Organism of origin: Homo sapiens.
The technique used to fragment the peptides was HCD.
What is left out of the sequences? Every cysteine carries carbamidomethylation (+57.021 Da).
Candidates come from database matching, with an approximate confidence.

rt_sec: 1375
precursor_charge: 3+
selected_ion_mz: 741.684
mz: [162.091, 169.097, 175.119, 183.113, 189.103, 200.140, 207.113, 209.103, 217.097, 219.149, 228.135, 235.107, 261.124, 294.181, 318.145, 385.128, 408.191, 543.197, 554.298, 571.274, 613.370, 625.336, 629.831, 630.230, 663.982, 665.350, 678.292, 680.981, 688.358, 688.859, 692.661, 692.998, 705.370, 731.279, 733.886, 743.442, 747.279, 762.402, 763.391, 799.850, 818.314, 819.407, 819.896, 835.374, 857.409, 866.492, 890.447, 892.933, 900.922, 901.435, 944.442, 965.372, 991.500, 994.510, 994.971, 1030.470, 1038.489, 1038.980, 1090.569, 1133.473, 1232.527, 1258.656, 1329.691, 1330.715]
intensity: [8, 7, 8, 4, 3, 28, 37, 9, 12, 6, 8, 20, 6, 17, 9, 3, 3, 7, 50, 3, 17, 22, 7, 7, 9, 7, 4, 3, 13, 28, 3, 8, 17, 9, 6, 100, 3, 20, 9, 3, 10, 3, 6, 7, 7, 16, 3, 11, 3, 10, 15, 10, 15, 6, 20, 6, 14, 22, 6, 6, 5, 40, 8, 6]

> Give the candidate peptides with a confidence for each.
#1 FSTSSSCHAPAVTQHAPYFK - 0.99

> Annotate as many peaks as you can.
294.181 y2
554.298 y4
625.336 y5
762.402 y6
890.447 y7
991.500 y8
1090.569 y9
1258.656 y11
629.831 y11^2
1329.691 y12
665.350 y12^2
733.886 y13^2
857.409 y15^2
900.922 y16^2
944.442 y17^2
994.971 y18^2
1038.489 y19^2
692.661 y19^3
235.107 b2
965.372 b9
1133.473 b11
1232.527 b12
799.850 b15^2
835.374 b16^2
1038.980 b19^2
217.097 b2-H2O
318.145 b3-H2O
207.113 a2
169.097 AP internal
209.103 HA internal
261.124 PY internal
385.128 SCH internal
408.191 PYF internal
692.998 y19^3 iso1